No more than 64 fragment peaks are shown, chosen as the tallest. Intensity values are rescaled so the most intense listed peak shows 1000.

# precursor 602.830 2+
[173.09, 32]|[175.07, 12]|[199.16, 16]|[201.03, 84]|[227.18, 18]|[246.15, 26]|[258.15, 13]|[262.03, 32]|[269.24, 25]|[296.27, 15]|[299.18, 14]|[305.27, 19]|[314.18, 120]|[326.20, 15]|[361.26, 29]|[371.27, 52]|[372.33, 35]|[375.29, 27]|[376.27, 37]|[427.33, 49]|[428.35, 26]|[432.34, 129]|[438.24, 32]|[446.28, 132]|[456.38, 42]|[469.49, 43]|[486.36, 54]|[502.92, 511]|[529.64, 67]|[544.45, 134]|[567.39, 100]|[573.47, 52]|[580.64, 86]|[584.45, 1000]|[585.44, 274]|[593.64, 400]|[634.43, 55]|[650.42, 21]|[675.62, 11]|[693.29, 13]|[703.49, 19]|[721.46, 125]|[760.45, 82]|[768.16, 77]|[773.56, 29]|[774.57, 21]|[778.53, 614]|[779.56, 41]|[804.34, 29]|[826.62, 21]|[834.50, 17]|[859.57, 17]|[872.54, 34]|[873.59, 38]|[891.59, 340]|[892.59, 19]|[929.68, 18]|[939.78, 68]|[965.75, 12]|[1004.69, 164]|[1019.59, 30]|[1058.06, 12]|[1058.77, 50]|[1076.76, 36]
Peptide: TVILGSSDREK
How sure: 99%
PTMs: none
Formula: C50H89N15O19
Source protein: Metallo-beta-lactamase superfamily protein (NWMN_2512, A0A0H3KAL6)
Protein's organism: Staphylococcus aureus
Neutral mass: 1203.645 Da
Peak annotations:
296.27: b3-H2O
314.18: b3
361.26: y6²⁺
427.33: b4
432.34: y3
446.28: y8²⁺
502.92: y9²⁺
593.64: parent-H2O²⁺
634.43: y5
703.49: y6-H2O
721.46: y6
760.45: y7-H2O
773.56: b8
778.53: y7
779.56: y7 M+1
873.59: y8-H2O
891.59: y8
892.59: y8 M+1
1004.69: y9
1058.77: b10

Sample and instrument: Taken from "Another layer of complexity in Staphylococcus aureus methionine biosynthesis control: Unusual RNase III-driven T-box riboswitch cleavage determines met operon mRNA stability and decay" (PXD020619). Source species: Staphylococcus aureus subsp. aureus str. Newman. Recorded for this sample: strain: Newman; material: cells; medium: chemically defined medium without methionine; treatment: methionine addition after methionine deprivation; dose: 10 mM methionine. Protein digestion was performed with trypsin. Fragment masses are of low resolution, good to about 0.5 m/z.